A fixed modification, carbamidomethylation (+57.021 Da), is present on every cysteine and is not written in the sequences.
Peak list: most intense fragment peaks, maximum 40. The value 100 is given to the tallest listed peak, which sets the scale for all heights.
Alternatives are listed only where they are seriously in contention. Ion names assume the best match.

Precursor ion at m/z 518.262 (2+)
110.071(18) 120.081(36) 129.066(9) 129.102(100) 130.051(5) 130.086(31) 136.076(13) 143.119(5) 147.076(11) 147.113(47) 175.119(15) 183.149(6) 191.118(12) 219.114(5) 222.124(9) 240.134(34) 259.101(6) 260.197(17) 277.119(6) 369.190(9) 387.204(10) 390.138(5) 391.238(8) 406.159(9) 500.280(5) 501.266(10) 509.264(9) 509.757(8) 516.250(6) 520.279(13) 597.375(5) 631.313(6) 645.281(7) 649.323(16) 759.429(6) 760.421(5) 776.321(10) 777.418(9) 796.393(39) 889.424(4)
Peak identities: y1 147.113 | y2 260.197 | y3 391.238 | y4 520.279 | y5 649.323 | y6 796.393 | b2 240.134 | b3 387.204 | b4 516.250 | b5 645.281 | b6 776.321 | b7 889.424 | y1-H2O 129.102 | y1-NH3 130.086 | y5-H2O 631.313 | b2-H2O 222.124 | b3-H2O 369.190 | prec-H2O²⁺ 509.264 | internal FE 277.119 | internal FEE 406.159 | Imm-F 120.081
Candidates:
1. (pyro)-EKFEEMIK: leaning, 70%
2. other: doubtful, 30%
Precursor neutral mass: 1034.509 Da

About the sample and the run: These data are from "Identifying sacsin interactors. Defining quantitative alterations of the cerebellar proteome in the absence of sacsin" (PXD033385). Species in the dataset: Homo sapiens and Mus musculus. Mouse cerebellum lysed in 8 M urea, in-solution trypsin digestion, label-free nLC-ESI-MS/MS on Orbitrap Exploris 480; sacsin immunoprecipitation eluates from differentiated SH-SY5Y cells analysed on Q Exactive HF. Conditions of this sample: strain: C57BL/6; material: cerebellum; genotype: Sacs knockout; extract: whole tissue lysate (8 M urea); method: Orbitrap Exploris 480. Digest: trypsin. Ions fragmented via HCD.